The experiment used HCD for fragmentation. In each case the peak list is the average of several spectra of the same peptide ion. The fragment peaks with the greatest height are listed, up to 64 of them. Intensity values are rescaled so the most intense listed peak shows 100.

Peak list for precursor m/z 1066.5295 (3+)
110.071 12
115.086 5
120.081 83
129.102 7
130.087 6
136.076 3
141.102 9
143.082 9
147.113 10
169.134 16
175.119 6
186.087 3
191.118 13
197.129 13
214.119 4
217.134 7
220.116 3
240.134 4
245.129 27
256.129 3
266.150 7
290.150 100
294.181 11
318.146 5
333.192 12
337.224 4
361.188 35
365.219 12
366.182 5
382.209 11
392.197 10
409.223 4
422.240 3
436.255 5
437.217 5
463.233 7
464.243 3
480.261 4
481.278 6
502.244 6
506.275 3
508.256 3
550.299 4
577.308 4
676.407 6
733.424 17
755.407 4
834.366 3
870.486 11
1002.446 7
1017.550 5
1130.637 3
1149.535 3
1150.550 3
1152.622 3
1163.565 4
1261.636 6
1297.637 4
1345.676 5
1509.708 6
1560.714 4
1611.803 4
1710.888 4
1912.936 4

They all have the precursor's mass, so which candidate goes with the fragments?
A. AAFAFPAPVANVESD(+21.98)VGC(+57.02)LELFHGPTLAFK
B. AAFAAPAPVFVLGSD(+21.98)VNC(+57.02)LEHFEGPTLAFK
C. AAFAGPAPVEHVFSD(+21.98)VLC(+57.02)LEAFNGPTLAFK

A fits best.

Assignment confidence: secure, 99%
Matched peaks: H immonium at 110.071; a2 at 115.086; F immonium at 120.081; y1-H2O at 129.102; y1-NH3 at 130.087; b2 at 143.082; y1 at 147.113; PV-CO internal at 169.134; AN internal at 186.087; PV internal at 197.129; NV internal at 214.119; FP-CO internal at 217.134; FP internal at 245.129; GPT internal at 256.129; PAP internal at 266.150; b3 at 290.150; y2 at 294.181; a4 at 333.192; b4 at 361.188; y3 at 365.219; FAF internal at 366.182; PVAN internal at 382.209; PAPVA internal at 436.255; AFAF internal at 437.217; FAFP internal at 463.233; FAFP internal isotope at 464.243; a5 at 480.261; PVANV internal at 481.278; b5 at 508.256; PAPVAN internal at 550.299; y6 at 676.407; y7 at 733.424; y8 at 870.486; y9 at 1017.550; y10 at 1130.637; y21++ at 1163.565; y25++ at 1345.676; b15 at 1509.708; y17 at 1912.936